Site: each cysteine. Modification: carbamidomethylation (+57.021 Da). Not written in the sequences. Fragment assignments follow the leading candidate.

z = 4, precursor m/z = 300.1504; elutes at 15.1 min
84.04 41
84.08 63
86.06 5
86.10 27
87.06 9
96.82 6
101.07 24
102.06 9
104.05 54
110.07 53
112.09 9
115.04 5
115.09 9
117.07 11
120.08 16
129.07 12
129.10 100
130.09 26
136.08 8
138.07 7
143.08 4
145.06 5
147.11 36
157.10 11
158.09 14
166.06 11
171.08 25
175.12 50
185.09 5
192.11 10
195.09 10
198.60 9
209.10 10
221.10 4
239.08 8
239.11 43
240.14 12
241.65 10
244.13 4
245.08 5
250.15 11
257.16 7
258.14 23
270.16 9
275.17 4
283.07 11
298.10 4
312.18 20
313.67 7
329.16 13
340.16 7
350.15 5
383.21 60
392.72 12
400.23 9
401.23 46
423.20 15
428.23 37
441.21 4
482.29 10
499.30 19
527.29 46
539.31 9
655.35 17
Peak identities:
175.12,y1
312.18,y2
383.21,y3
192.11,y3++
482.29,y4
241.65,y4++
539.31,y5
270.16,y5++
313.67,y6++
239.11,b2
340.16,b3
441.21,b4
221.10,b4++
158.09,y1-NH3
423.20,b4-H2O
244.13,int SGV
104.05,imm(M)
110.07,imm(H)
112.09,imm(R-NH3)
Candidate peptides:
- THTTMSGVAHR, 99%
Modified residues: none
Precursor mass error: +0.4 ppm
Share of listed intensity explained: 33%
Bonds covered: 9 of 10
Protein: Propionyl-CoA carboxylase beta chain, mitochondrial (PCCB, P05166)
Observed mass: 1196.572 Da

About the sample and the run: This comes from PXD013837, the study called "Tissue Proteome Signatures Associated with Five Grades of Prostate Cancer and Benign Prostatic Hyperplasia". organism=Homo sapiens. Sample conditions: material: prostate tissue; clinical group: benign prostatic hyperplasia. Digestion enzyme: trypsin. Peptides were fragmented with HCD and the spectra were recorded on Q Exactive.